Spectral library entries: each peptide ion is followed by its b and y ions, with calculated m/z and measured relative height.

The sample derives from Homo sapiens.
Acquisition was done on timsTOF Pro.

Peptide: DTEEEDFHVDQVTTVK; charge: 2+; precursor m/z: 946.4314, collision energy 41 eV
448.277:57 (y4)
475.167:69 (b4)
604.210:55 (b5)
675.404:61 (y6)
790.430:100 (y7)
889.499:57 (y8)
1003.364:52 (b8)
1026.558:96 (y9)
1102.432:39 (b9)

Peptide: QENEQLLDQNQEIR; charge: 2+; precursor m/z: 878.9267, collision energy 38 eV
288.203:74 (y2)
501.194:57 (b4)
545.304:89 (y4)
629.253:25 (b5)
742.337:74 (b6)
787.406:68 (y6)
855.421:59 (b7)
902.433:100 (y7)
1015.517:69 (y8)
1128.601:56 (y9)
1469.650:48 (b12)

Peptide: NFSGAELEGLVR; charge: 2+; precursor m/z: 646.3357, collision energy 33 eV
262.119:21 (b2)
274.187:23 (y2)
349.151:17 (b3)
387.271:15 (y3)
406.172:17 (b4)
444.293:43 (y4)
477.209:8 (b5)
573.336:48 (y5)
606.252:11 (b6)
686.420:75 (y6)
815.462:36 (y7)
848.378:14 (b8)
886.499:25 (y8)
943.521:100 (y9)
1030.553:27 (y10)
1177.621:10 (y11)

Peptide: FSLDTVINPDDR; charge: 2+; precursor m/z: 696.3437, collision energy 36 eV
235.108:66 (b2)
290.146:44 (y2)
348.192:47 (b3)
405.173:100 (y3)
502.226:56 (y4)
564.266:11 (b5)
616.269:46 (y5)
663.335:59 (b6)
729.353:46 (y6)
776.419:24 (b7)
828.421:61 (y7)
890.462:27 (b8)
929.469:27 (y8)
1044.496:23 (y9)
1157.580:9 (y10)
1244.612:25 (y11)

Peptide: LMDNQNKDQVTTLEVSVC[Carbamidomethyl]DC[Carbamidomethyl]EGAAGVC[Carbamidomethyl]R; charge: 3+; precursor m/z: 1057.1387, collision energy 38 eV
335.150:72 (y2)
491.239:81 (y4)
562.277:57 (y5)
627.737:47 (y11²⁺)
633.314:100 (y6)
690.335:59 (y7)
720.787:73 (y13²⁺)
815.891:81 (b14²⁺)
819.378:58 (y8)
865.425:67 (b15²⁺)
979.408:36 (y9)
1038.490:67 (b18²⁺)
1096.004:94 (b19²⁺)
1163.509:77 (y21²⁺)
1240.541:47 (b21²⁺)
1254.466:7 (y11)
1304.570:38 (b23²⁺)
1340.088:67 (b24²⁺)
1353.534:57 (y12)
1440.566:44 (y13)

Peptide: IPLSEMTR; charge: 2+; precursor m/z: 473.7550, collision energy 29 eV
407.207:49 (y3)
536.250:27 (y4)
623.282:9 (y5)
736.366:82 (y6)
772.391:37 (b7)
833.419:100 (y7)

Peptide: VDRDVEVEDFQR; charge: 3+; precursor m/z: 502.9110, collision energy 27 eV
303.178:31 (y2)
371.204:26 (b3)
407.209:30 (b7²⁺)
450.246:40 (y3)
486.231:51 (b4)
565.273:100 (y4)
585.299:20 (b5)
646.815:31 (y10²⁺)
694.315:45 (y5)
704.329:32 (y11²⁺)
714.342:94 (b6)
793.384:43 (y6)
813.410:12 (b7)
922.427:32 (y7)
942.453:25 (b8)
1057.480:8 (b9)

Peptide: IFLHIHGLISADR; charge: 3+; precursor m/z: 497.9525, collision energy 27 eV
434.735:58 (y8²⁺)
448.215:48 (y4)
511.303:24 (b4)
561.299:55 (y5)
616.349:100 (y11²⁺)
674.383:60 (y6)
689.883:84 (y12²⁺)
731.405:79 (y7)
818.467:54 (b7)
868.464:43 (y8)
981.548:58 (y9)

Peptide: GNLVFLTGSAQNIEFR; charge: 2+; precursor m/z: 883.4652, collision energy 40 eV
285.156:100 (b3)
384.224:59 (b4)
531.293:23 (b5)
644.377:24 (b6)
678.357:70 (y5)
745.424:24 (b7)
806.416:60 (y6)
889.478:33 (b9)
960.515:58 (b10)
964.485:70 (y8)
1021.506:35 (y9)
1122.554:53 (y10)
1235.638:49 (y11)
1315.700:38 (b13)
1382.706:45 (y12)

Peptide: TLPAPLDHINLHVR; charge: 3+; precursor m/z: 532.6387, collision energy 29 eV
274.187:12 (y2)
376.232:21 (y6²⁺)
383.229:6 (b4)
411.246:11 (y3)
444.762:14 (y7²⁺)
480.282:6 (b5)
502.275:20 (y8²⁺)
524.330:12 (y4)
558.817:10 (y9²⁺)
607.344:100 (y10²⁺)
638.373:31 (y5)
642.862:37 (y11²⁺)
691.389:44 (y12²⁺)
751.457:33 (y6)
888.516:28 (y7)
1003.543:20 (y8)
1116.627:10 (y9)
1213.680:9 (y10)

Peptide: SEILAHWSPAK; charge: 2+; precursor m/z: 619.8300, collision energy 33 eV
217.082:44 (b2)
315.203:59 (y3)
330.166:100 (b3)
402.235:18 (y4)
443.250:84 (b4)
588.314:82 (y5)
651.346:66 (b6)
725.373:63 (y6)
796.410:72 (y7)
837.425:53 (b7)
909.494:83 (y8)
924.457:96 (b8)
1022.578:35 (y9)
1092.547:7 (b10)

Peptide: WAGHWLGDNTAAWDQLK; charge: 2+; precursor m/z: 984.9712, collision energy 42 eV
260.197:100 (y2)
452.204:49 (b4)
503.282:35 (y4)
638.283:47 (b5)
751.367:21 (b6)
760.399:30 (y6)
808.389:35 (b7)
831.436:28 (y7)
923.416:60 (b8)
932.484:47 (y8)
1046.526:18 (y9)
1209.544:15 (b11)
1218.575:26 (y11)
1331.659:19 (y12)

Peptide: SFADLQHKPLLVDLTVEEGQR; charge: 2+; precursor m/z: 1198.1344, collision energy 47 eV
717.353:52 (y6)
927.468:62 (b8)
931.484:37 (y8)
1145.580:44 (y10)
1596.896:100 (y14)

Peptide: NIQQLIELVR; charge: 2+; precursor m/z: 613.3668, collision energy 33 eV
387.271:47 (y3)
484.251:100 (b4)
516.314:63 (y4)
629.398:33 (y5)
742.482:38 (y6)
870.541:48 (y7)
998.599:51 (y8)